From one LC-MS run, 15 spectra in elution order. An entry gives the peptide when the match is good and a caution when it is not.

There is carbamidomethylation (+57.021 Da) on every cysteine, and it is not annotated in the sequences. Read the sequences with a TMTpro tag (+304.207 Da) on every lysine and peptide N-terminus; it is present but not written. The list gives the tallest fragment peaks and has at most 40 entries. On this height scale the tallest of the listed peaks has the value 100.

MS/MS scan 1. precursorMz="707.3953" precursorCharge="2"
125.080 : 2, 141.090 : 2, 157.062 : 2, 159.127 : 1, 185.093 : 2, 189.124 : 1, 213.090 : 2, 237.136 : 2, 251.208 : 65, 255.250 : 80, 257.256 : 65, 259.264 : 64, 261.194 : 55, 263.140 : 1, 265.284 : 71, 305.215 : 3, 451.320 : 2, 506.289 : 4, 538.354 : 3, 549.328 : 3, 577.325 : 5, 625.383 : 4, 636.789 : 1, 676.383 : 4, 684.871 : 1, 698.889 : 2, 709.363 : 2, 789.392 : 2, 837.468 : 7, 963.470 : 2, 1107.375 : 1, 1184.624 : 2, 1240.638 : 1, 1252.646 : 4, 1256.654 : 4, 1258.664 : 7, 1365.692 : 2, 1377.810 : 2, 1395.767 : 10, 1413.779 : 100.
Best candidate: SNAPDSSK
Match confidence: 75%
Peaks accounted for:
1413.779  precursor
837.468  y(5)
577.325  b(3)
625.383  y(3)
506.289  b(2)
305.215  tag ion
538.354  y(2)
549.328  a(3)
451.320  y(1)
963.470  b(7)
698.889  precursor-NH3^2+

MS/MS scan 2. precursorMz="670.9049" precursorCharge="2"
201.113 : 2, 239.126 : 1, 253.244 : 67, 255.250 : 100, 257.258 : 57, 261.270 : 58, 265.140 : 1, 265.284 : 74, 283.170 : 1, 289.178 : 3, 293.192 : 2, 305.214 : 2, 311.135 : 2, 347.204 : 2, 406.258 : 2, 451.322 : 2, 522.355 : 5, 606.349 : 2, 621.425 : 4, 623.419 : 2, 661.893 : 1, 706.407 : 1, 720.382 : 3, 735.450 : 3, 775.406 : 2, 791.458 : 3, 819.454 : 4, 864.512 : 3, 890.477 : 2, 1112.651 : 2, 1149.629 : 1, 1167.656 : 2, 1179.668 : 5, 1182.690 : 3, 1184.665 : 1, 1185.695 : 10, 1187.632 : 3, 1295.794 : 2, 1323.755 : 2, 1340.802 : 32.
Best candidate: TAENVAK
Match confidence: 80%
Peaks accounted for:
1340.802  precursor
522.355  y(2)
819.454  b(5)
621.425  y(3)
720.382  b(4)
864.512  y(5)
791.458  a(5)
890.477  b(6)
406.258  b(1)
451.322  y(1)
305.214  tag ion
606.349  b(3)
661.893  precursor-H2O^2+

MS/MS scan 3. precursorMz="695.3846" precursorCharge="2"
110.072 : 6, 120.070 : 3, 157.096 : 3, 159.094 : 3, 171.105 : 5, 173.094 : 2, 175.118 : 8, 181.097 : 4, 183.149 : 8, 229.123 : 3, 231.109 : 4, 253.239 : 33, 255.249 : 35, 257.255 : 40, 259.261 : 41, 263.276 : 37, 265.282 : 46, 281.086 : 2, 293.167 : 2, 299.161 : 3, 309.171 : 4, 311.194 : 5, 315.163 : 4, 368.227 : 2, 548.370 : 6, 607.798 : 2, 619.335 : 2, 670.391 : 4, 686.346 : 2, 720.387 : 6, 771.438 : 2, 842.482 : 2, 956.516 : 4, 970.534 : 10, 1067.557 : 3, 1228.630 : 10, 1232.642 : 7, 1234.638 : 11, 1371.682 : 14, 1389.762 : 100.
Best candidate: DQATPTSPIR
Match confidence: 85%
Peaks accounted for:
1389.762  precursor
970.534  y(9)
175.118  y(1)
720.387  b(4)
670.391  y(6)
842.482  y(8)
619.335  b(3)
771.438  y(7)
368.227  y(3)-NH3

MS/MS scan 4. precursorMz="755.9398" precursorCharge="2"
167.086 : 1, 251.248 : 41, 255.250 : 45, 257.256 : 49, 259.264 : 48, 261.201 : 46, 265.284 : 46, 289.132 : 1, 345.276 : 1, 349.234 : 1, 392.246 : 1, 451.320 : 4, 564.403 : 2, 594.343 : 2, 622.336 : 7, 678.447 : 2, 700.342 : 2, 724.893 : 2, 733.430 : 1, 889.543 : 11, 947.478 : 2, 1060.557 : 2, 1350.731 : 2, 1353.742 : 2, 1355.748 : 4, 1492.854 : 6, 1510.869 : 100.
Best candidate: STEPNNLK
Match confidence: 80%
Peaks accounted for:
1510.869  precursor
889.543  y(5)
622.336  b(3)
451.320  y(1)
947.478  b(6)
564.403  y(2)
678.447  y(3)
594.343  a(3)
1060.557  b(7)
392.246  b(1)

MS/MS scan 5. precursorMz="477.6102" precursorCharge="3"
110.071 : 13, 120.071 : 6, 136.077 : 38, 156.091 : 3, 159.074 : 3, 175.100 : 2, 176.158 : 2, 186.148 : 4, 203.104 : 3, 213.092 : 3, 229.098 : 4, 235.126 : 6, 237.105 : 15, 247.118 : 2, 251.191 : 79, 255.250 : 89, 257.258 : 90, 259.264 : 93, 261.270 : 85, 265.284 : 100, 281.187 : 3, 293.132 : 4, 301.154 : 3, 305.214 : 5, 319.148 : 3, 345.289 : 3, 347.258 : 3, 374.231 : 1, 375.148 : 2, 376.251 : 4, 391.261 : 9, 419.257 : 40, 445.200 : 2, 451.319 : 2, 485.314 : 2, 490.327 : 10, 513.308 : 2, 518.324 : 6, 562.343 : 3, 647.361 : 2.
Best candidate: unknown

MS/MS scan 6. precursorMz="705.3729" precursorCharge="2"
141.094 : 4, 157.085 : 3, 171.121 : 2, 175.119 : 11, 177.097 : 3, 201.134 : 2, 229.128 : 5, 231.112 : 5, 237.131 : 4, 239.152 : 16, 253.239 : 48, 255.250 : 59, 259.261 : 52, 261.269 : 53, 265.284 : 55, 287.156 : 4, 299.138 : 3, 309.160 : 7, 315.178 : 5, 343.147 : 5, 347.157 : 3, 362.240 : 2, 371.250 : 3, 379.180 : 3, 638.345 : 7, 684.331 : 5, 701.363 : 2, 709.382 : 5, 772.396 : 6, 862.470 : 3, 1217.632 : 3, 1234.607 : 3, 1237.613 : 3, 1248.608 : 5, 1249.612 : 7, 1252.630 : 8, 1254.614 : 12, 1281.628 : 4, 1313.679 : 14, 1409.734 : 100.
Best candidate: GFEAPGSGVER
Match confidence: 60%
Peaks accounted for:
1409.734  precursor
175.119  y(1)
638.345  b(3)
772.396  y(8)
709.382  b(4)
684.331  y(7)-NH3
1217.632  b(10)-H2O
701.363  y(7)
362.240  b(1)

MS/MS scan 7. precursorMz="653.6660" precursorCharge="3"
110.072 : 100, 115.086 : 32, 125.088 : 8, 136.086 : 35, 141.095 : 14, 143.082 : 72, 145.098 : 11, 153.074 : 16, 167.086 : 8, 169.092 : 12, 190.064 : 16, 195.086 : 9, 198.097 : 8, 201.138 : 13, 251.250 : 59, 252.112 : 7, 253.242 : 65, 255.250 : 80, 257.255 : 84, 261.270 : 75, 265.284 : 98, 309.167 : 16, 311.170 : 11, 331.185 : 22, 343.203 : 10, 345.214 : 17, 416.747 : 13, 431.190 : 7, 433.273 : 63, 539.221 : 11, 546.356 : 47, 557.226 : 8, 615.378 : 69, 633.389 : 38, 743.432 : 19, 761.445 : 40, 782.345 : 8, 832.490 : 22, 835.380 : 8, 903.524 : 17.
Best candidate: QLSQAAAAAATNHTADN
Match confidence: 90%
Peaks accounted for:
110.072  imm(H)
615.378  b(3)-H2O
433.273  b(1)
546.356  b(2)
761.445  b(4)
633.389  b(3)
832.490  b(5)
743.432  b(4)-H2O
903.524  b(6)
539.221  y(5)-H2O
557.226  y(5)

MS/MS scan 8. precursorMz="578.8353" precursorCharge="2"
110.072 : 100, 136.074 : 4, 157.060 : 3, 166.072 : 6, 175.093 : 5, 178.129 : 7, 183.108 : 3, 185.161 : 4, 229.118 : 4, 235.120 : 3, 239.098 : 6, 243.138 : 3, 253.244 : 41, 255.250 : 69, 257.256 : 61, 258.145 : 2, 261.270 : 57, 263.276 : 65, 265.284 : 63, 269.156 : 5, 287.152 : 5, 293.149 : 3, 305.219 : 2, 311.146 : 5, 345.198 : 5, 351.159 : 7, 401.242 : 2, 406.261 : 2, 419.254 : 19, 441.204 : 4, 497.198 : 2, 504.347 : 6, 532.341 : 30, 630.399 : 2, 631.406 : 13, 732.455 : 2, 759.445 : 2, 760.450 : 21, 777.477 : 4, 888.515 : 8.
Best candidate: NLVEQHI
Match confidence: 90%
Peaks accounted for:
110.072  imm(H)
532.341  b(2)
760.450  b(4)
419.254  b(1)
631.406  b(3)
888.515  b(5)
504.347  a(2)
269.156  y(2)
732.455  a(4)

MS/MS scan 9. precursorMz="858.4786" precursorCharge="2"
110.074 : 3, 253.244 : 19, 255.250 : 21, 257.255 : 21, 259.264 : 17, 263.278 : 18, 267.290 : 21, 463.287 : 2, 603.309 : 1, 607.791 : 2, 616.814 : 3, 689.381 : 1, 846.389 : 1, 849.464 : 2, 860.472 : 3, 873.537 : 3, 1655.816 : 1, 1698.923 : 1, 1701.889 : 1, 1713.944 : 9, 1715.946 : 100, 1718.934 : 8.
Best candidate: ASPEGQDYLK
Match confidence: 50%
Peaks accounted for:
1715.946  precursor
849.464  precursor-H2O^2+
463.287  b(2)
689.381  b(4)

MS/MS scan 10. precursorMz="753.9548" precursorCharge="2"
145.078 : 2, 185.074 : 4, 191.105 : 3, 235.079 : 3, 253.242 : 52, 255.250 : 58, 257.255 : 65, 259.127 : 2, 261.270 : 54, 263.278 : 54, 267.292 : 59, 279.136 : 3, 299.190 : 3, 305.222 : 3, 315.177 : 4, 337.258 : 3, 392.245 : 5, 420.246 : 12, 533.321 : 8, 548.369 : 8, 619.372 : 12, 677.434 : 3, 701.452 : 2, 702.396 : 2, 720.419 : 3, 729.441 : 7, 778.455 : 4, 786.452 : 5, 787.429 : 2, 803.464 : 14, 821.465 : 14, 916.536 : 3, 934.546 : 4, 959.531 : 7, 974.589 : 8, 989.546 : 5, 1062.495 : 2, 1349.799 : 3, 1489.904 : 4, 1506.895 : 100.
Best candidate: DLPVTEPK
Match confidence: 60%
Peaks accounted for:
1506.895  precursor
533.321  b(2)
548.369  y(2)
959.531  b(6)
729.441  b(4)
392.245  a(1)
778.455  y(4)
701.452  a(4)

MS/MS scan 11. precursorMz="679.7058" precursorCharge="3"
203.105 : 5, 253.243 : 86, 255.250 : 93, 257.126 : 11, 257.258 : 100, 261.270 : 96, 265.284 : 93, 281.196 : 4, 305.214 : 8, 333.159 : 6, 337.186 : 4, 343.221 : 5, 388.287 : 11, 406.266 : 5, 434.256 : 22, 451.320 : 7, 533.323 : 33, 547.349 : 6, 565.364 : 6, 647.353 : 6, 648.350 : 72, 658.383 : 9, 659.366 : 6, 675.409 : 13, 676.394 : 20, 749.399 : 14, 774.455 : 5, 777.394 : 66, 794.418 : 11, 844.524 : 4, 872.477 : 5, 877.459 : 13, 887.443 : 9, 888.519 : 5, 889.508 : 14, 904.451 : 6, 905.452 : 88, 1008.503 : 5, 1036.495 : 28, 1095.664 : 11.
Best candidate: unknown

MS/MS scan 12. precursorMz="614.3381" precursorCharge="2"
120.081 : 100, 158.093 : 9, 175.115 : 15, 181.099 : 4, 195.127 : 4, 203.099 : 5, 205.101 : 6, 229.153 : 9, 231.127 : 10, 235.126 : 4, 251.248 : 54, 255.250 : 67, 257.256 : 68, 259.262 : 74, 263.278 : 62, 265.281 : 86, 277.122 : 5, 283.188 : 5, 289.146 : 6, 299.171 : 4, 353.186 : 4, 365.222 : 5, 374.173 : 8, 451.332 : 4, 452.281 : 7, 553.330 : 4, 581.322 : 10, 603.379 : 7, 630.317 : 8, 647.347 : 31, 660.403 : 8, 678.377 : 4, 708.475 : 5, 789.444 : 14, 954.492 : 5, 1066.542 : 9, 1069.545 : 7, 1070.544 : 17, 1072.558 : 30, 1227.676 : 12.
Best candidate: FEPFEVR
Match confidence: 40%
Peaks accounted for:
120.081  imm(F)
647.347  y(5)
581.322  b(2)
158.093  y(1)-NH3
630.317  y(5)-NH3
452.281  b(1)
954.492  b(5)
678.377  b(3)
553.330  a(2)

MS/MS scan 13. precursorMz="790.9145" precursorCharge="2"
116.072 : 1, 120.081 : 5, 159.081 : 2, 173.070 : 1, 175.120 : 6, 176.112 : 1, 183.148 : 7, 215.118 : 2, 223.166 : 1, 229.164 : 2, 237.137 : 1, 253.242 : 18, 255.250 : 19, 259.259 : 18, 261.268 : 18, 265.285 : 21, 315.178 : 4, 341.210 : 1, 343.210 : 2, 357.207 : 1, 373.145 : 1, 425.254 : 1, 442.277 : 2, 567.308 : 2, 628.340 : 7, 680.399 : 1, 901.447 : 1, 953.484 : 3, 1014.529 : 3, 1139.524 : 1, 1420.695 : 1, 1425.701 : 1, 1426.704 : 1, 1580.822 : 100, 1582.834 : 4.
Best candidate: FDISADGEPLGR
Match confidence: 85%
Peaks accounted for:
1580.822  precursor
628.340  y(6)
175.120  y(1)
120.081  imm(F)
953.484  b(6)
1014.529  y(10)
567.308  b(2)
442.277  y(4)
215.118  y(2)-NH3
425.254  y(4)-NH3
680.399  b(3)
901.447  y(9)

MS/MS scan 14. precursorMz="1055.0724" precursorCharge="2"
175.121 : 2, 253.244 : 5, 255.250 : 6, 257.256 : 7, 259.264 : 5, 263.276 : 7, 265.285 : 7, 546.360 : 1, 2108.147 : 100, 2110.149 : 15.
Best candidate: DLLLSEIPSSTASLDSR selected as M+1
Match confidence: 60%
Peaks accounted for:
2108.147  precursor
175.121  y(1)

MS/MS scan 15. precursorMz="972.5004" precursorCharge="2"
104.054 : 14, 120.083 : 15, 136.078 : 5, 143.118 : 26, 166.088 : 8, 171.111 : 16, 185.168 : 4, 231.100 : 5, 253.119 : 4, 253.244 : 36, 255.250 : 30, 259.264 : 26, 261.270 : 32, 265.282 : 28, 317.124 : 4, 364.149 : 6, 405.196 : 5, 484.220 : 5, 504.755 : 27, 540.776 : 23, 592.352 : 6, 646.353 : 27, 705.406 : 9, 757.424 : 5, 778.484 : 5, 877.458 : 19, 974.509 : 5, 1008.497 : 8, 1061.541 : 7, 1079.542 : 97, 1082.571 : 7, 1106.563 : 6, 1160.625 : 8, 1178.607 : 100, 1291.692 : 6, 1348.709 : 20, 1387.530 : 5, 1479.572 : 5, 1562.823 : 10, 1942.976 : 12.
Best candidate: EGTIGDMAVLGITESF
Match confidence: 99%
Peaks accounted for:
1178.607  b(9)
1079.542  b(8)
143.118  int(IG-CO)
1348.709  b(11)
877.458  b(6)
171.111  int(IG)
120.083  imm(F)
104.054  imm(M)
1562.823  b(13)
705.406  b(4)
1008.497  b(7)
166.088  y(1)
1061.541  b(8)-H2O
1291.692  b(10)
364.149  y(3)-H2O
231.100  int(TE)
253.119  y(2)

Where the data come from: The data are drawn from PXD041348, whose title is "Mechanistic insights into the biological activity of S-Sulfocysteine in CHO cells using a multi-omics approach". The sample originates from Cricetulus griseus. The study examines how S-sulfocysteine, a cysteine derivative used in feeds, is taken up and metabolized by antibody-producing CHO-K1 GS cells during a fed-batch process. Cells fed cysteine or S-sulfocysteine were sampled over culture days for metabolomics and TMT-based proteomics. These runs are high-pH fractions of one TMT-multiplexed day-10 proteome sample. Recorded for this sample: run type: fraction series; strain: CHO-K1 GS; material: cells; extract: tryptic peptides, high pH reversed-phase fraction; fraction: fraction 2. Proteolysis was carried out with trypsin. Spectrometer: timsTOF Pro.